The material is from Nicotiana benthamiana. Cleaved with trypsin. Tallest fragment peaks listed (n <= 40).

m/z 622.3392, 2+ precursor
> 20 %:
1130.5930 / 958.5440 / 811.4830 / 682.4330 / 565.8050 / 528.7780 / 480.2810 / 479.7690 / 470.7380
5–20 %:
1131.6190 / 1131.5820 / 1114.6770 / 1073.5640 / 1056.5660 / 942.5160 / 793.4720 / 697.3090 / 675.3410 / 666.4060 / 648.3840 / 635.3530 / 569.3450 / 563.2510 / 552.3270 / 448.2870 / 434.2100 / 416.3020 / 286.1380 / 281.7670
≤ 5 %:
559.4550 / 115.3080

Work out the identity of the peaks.
416.3020 [y3] | 569.3450 [y4] | 682.4330 [y5] | 811.4830 [y6] | 958.5440 [y7] | 479.7690 [y7++] | 1073.5640 [y8] | 1130.5930 [y9] | 565.8050 [y9++] | 286.1380 [b3] | 675.3410 [b6] | 552.3270 [y4-NH3] | 793.4720 [y6-H2O] | 1056.5660 [y8-NH3] | 528.7780 [y8-NH3++]

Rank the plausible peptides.
  IGDFELH[Oxidation]LKR: 90%

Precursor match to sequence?
The theoretical m/z is 622.3433, which gives an error of -6.6 ppm.